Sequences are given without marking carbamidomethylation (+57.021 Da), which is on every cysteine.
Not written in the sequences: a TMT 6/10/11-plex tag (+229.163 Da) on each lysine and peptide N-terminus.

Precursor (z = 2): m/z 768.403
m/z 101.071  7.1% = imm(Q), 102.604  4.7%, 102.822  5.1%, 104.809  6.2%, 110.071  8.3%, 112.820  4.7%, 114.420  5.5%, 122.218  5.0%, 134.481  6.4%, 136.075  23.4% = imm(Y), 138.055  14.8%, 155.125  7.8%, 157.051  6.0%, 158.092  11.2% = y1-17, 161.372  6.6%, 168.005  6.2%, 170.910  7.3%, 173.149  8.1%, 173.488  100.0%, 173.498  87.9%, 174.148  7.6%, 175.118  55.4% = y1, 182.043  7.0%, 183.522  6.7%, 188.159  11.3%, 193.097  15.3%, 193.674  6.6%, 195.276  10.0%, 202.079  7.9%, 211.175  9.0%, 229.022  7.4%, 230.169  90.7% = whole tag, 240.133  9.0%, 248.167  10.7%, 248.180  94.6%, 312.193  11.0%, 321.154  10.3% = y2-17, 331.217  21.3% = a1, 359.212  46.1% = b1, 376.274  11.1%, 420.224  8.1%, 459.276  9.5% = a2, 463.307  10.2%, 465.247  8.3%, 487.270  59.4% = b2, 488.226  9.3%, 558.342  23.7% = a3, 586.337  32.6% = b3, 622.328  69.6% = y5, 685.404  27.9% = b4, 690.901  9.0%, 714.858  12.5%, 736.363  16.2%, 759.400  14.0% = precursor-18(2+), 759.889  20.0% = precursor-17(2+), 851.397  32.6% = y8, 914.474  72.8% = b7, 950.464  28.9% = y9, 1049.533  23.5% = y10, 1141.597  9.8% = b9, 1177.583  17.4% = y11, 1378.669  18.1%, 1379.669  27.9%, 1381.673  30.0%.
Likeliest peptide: EQVVGGDVQGYR
Probability: 0.99
Also possible: none close
Modified residues: only the fixed ones; Elemental formula: C63[13C]4H107N18[15N]O22; Intensity explained: 52%; Backbone bonds with an ion: 7 of 11; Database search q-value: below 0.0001; Measured neutral mass: 1534.791 Da

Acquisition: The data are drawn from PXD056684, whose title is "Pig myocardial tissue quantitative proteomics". The sample was sourced from Sus scrofa domesticus. Experimental condition: strain: Large White; material: myocardial tissue. Enzyme: trypsin. Peptides were fragmented with HCD and the spectra were recorded on Orbitrap Fusion.